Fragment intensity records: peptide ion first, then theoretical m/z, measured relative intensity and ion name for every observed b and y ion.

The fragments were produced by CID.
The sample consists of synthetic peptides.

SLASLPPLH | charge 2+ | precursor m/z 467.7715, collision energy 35
(156.0768 | 5) "y(1)",
(201.1234 | 51) "b(2)",
(269.1608 | 12) "y(2)",
(272.1605 | 26) "b(3)",
(288.6788 | 3) "y(5)++",
(359.1925 | 25) "b(4)",
(366.2136 | 22) "y(3)",
(367.7134 | 25) "y(7)++",
(424.2554 | 4) "y(8)++",
(463.2664 | 96) "y(4)",
(472.2766 | 10) "b(5)",
(569.3293 | 3) "b(6)",
(576.3504 | 32) "y(5)",
(663.3824 | 51) "y(6)",
(734.4196 | 100) "y(7)"

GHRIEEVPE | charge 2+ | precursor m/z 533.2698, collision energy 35
(245.1132 | 52) "y(2)",
(344.1816 | 3) "y(3)",
(411.2169 | 6) "b(7)++",
(459.7432 | 12) "b(8)++",
(464.2728 | 2) "b(4)",
(473.2242 | 1) "y(4)",
(504.7591 | 1) "y(8)++",
(593.3154 | 2) "b(5)",
(722.3580 | 5) "b(6)",
(821.4265 | 100) "b(7)",
(871.4520 | 2) "y(7)",
(918.4792 | 1) "b(8)"

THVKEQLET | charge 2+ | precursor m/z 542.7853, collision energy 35
(239.1139 | 34) "b(2)",
(249.1081 | 3) "y(2)",
(298.1635 | 1) "b(5)++",
(338.1823 | 15) "b(3)",
(362.1922 | 5) "y(3)",
(418.7349 | 8) "b(7)++",
(466.2773 | 9) "b(4)",
(483.2562 | 100) "b(8)++",
(490.2508 | 2) "y(4)",
(492.2614 | 14) "y(8)++",
(595.3198 | 2) "b(5)",
(723.3784 | 8) "b(6)",
(747.3883 | 17) "y(6)",
(836.4625 | 17) "b(7)",
(846.4567 | 35) "y(7)",
(965.5051 | 4) "b(8)"

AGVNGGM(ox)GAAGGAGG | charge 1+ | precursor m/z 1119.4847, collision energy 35
(517.2365 | 5) "y(8)",
(603.2555 | 6) "b(7)",
(660.2770 | 2) "b(8)",
(664.2719 | 11) "y(9)",
(721.2933 | 29) "y(10)",
(731.3141 | 24) "b(9)",
(778.3148 | 35) "y(11)",
(802.3512 | 40) "b(10)",
(859.3727 | 20) "b(11)",
(892.3577 | 36) "y(12)",
(916.3942 | 20) "b(12)",
(987.4313 | 100) "b(13)",
(991.4261 | 12) "y(13)",
(1044.4528 | 29) "b(14)",
(1048.4476 | 2) "y(14)"

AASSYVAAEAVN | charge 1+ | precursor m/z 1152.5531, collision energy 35
(579.2773 | 4) "b(6)",
(650.3144 | 5) "b(7)",
(673.3515 | 1) "y(7)",
(721.3515 | 7) "b(8)",
(850.3941 | 26) "b(9)",
(921.4312 | 56) "b(10)",
(1020.4996 | 100) "b(11)"

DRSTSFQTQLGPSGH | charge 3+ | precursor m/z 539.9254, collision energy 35
(156.0768 | 3) "y(1)",
(199.0951 | 1) "y(4)++",
(213.0982 | 3) "y(2)",
(227.6059 | 1) "y(5)++",
(230.6112 | 3) "b(4)++",
(272.1353 | 1) "b(2)",
(284.1479 | 3) "y(6)++",
(348.1772 | 4) "y(7)++",
(397.1830 | 31) "y(4)",
(398.7010 | 12) "y(8)++",
(411.6907 | 7) "b(7)++",
(454.2045 | 100) "y(5)",
(460.2150 | 4) "b(4)",
(462.2145 | 11) "b(8)++",
(462.7303 | 12) "y(9)++",
(526.2438 | 19) "b(9)++",
(547.2471 | 4) "b(5)",
(567.2885 | 35) "y(6)",
(579.7805 | 1) "y(11)++",
(582.7858 | 81) "b(10)++",
(611.2966 | 28) "b(11)++",
(630.3044 | 3) "y(12)++",
(659.8229 | 4) "b(12)++",
(673.8204 | 4) "y(13)++",
(694.3155 | 11) "b(6)",
(695.3471 | 15) "y(7)",
(703.3389 | 8) "b(13)++",
(731.8497 | 4) "b(14)++",
(751.8710 | 1) "y(14)++",
(796.3948 | 8) "y(8)",
(822.3741 | 9) "b(7)",
(923.4218 | 4) "b(8)",
(924.4534 | 4) "y(9)",
(1051.4803 | 3) "b(9)"

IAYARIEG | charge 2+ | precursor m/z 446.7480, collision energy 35
(185.1284 | 29) "b(2)",
(318.1660 | 2) "y(3)",
(348.1918 | 5) "b(3)",
(354.6874 | 20) "y(6)++",
(390.2060 | 1) "y(7)++",
(409.2320 | 38) "b(7)++",
(419.2289 | 4) "b(4)",
(474.2671 | 6) "y(4)",
(545.3042 | 17) "y(5)",
(575.3300 | 3) "b(5)",
(688.4141 | 5) "b(6)",
(708.3675 | 100) "y(6)",
(779.4046 | 13) "y(7)"

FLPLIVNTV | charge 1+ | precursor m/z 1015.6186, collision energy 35
(358.2125 | 3) "b(3)",
(432.2453 | 2) "y(4)",
(471.2966 | 15) "b(4)",
(545.3293 | 4) "y(5)",
(584.3807 | 42) "b(5)",
(683.4490 | 68) "b(6)",
(755.4662 | 100) "y(7)",
(797.4920 | 21) "b(7)",
(898.5397 | 40) "b(8)"

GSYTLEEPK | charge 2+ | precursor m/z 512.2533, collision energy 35
(244.1656 | 25) "y(2)",
(308.1241 | 8) "b(3)",
(373.2082 | 39) "y(3)",
(409.1718 | 30) "b(4)",
(440.2266 | 100) "y(7)++",
(483.7426 | 10) "y(8)++",
(502.2508 | 79) "y(4)",
(522.2559 | 20) "b(5)",
(615.3348 | 58) "y(5)",
(651.2985 | 28) "b(6)",
(716.3825 | 71) "y(6)",
(780.3410 | 23) "b(7)",
(877.3938 | 2) "b(8)",
(879.4458 | 26) "y(7)"

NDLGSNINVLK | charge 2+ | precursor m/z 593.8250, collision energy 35
(230.0771 | 16) "b(2)",
(260.1969 | 12) "y(2)",
(343.1612 | 48) "b(3)",
(359.2653 | 4) "y(3)",
(400.1827 | 7) "b(4)",
(473.3082 | 20) "y(4)",
(479.2900 | 16) "y(9)++",
(487.2147 | 4) "b(5)",
(536.8035 | 5) "y(10)++",
(586.3923 | 6) "y(5)",
(601.2576 | 2) "b(6)",
(700.4352 | 13) "y(6)",
(714.3417 | 9) "b(7)",
(787.4672 | 21) "y(7)",
(828.3846 | 3) "b(8)",
(844.4887 | 100) "y(8)",
(927.4531 | 14) "b(9)",
(957.5728 | 40) "y(9)",
(1040.5371 | 8) "b(10)"

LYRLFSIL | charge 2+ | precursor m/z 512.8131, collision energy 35
(245.1860 | 9) "y(2)",
(277.1547 | 3) "b(2)",
(332.2180 | 7) "y(3)",
(374.7394 | 1) "y(6)++",
(390.7238 | 4) "b(6)++",
(433.2558 | 100) "b(3)",
(447.2658 | 71) "b(7)++",
(456.2711 | 9) "y(7)++",
(479.2864 | 7) "y(4)",
(546.3398 | 7) "b(4)",
(592.3705 | 5) "y(5)",
(693.4083 | 28) "b(5)",
(748.4716 | 12) "y(6)",
(780.4403 | 30) "b(6)",
(893.5244 | 64) "b(7)",
(911.5349 | 2) "y(7)"

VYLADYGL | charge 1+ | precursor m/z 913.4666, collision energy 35
(263.1390 | 2) "b(2)",
(352.1867 | 4) "y(3)",
(376.2231 | 6) "b(3)",
(447.2602 | 7) "b(4)",
(467.2137 | 4) "y(4)",
(538.2507 | 10) "y(5)",
(562.2871 | 30) "b(5)",
(651.3348 | 24) "y(6)",
(725.3505 | 100) "b(6)",
(782.3719 | 43) "b(7)",
(814.3981 | 1) "y(7)"